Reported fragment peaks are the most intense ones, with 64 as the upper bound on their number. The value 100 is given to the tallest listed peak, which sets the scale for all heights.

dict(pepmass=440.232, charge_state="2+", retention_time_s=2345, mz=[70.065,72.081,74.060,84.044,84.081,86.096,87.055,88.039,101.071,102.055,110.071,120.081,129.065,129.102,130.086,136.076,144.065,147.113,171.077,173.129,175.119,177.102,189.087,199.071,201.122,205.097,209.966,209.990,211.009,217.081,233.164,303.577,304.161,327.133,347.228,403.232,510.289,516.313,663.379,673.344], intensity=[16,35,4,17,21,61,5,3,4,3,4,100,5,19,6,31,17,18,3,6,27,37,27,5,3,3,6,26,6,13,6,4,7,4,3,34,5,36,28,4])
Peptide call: DTFLVER
Chance of being right: 99%
Modifications: none
Elemental formula: C39H62N10O13
Calculated mass: 878.4498 Da
Intensity explained: 60%
Bonds covered: 5 of 6
Precursor neutral mass: 878.449 Da
Peak labels:
* 72.081 = imm. V
* 74.060 = imm. T
* 84.044 = imm. E-H2O
* 86.096 = imm. L/I
* 88.039 = a1
* 102.055 = imm. E
* 120.081 = imm. F
* 175.119 = y1
* 189.087 = a2
* 199.071 = b2-H2O
* 217.081 = b2
* 304.161 = y2
* 403.232 = y3
* 516.313 = y4
* 663.379 = y5

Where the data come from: The material is from Homo sapiens. Sample conditions: material: aortic valve leaflet; extract: 4 M guanidine hydrochloride extract (core matrisome), deglycosylated. The enzyme used for digestion was trypsin. MS instrument: Q Exactive HF | fragmentation: HCD.